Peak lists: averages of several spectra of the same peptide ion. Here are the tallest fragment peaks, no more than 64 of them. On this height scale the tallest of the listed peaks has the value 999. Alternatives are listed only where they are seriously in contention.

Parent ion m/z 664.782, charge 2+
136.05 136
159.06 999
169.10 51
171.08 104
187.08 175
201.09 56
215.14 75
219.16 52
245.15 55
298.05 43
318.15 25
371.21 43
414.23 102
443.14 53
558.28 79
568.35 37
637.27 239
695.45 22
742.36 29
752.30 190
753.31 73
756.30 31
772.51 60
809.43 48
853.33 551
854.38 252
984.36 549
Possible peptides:
1) TGWMTDEEFGR, probability 99%
Mods: none
Elemental formula: C57H81N15O20S
Bonds covered: 4 of 10
Order not shown by the fragments: T1-W3, E7-R11
Ion assignments:
| m/z | ion |
|---|---|
| 215.14 | y2-NH3 |
| 637.27 | y5 |
| 752.30 | y6 |
| 753.31 | y6 iso1 |
| 853.33 | y7 |
| 854.38 | y7 iso1 |
| 984.36 | y8 |

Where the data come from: Derived from Zea mays. Dissociation method: HCD. Fragment tolerance: 0.5 m/z.